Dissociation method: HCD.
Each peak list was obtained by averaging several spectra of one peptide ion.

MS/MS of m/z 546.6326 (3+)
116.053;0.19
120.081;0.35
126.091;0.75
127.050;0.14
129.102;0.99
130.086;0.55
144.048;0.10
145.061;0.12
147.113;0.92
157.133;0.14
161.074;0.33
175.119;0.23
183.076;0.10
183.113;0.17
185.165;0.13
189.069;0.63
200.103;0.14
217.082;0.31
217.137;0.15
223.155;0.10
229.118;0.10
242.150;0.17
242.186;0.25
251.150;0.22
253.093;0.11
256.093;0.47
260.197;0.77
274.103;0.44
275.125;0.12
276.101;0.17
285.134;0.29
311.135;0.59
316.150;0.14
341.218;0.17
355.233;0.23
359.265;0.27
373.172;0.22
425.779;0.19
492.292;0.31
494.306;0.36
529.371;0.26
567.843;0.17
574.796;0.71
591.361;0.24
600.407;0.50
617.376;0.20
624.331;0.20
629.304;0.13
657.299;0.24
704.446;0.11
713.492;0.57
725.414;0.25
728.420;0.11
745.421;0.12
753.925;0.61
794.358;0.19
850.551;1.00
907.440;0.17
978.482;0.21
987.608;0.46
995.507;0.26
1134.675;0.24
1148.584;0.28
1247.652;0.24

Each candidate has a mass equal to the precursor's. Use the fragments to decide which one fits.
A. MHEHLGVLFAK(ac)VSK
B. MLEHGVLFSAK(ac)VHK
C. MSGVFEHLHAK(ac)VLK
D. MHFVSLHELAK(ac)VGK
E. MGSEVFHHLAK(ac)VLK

Answer: E

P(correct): 99%
Assignments: 850.55 y7+, 129.10 y1-H2O+, 147.11 y1+, 260.20 y2+, 126.09 immonium K(ac)-NH3, 189.07 b2+, 753.93 y13++, 713.49 y6+, 130.09 y1-NH3+, 600.41 y5+, 256.09 int GSE-H2O, 987.61 y8+, 274.10 int GSE, 494.31 y8++, 120.08 immonium F, 161.07 a2+, 492.29 int HLAK(ac), 217.08 int SE, 285.13 int FH, 359.27 y3+, 529.37 y4+, 242.19 y2-H2O+, 725.41 y12++, 1134.68 y9+, 355.23 int LAK(ac), 251.15 int HL, 373.17 int GSEV, 617.38 y10++, 425.78 y7++, 242.15 int AK(ac), 567.84 y9++, 276.10 b3+, 341.22 int AK(ac)V, 127.05 int GS-H2O, 316.15 int SEV, 145.06 int GS, 275.13 int HH, 223.16 int HL-CO, 229.12 int EV